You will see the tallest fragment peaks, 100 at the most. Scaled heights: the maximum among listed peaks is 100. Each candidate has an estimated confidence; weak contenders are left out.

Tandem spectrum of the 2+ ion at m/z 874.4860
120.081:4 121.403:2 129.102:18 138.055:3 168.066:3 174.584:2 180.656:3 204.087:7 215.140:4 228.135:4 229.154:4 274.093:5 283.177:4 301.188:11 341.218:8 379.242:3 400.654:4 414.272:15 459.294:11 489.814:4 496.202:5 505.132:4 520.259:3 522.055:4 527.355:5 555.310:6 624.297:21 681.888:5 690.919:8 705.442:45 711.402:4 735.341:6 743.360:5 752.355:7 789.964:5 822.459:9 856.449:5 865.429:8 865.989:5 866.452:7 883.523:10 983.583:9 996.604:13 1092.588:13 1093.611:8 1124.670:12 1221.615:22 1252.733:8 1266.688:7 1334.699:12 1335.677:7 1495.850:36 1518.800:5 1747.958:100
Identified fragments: y4 (496.202), y5 (624.297), y6 (752.355), y7 (865.429), y9 (1092.588), y10 (1221.615), y11 (1334.699), y13 (1518.800), b3 (301.188), b4 (414.272), b5 (527.355), b8 (883.523), b9 (996.604), b10 (1124.670), b12++ (690.919), b13 (1495.850), y6-NH3 (735.341), b3-H2O (283.177), p (1747.958), internal-NLI (341.218), immonium F (120.081)
Ranked matches:
#1 TKAIIENLIQKQDFS | high
Precursor mass error: +3.3 ppm; Share of listed intensity explained: 59%; Precursor neutral mass: 1746.957 Da

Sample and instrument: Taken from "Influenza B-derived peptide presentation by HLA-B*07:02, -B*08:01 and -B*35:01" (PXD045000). Sample organism: Homo sapiens. Experimental condition: strain: C1R.B*07:02; material: B-lymphoblastoid cells; genotype: transfected with HLA-B*07:02; treatment: uninfected; extract: HLA class I peptides immunopurified with W6/32 antibody; fraction: pool 3. Take into account that no protease digestion was applied to these peptides. Run on Q Exactive.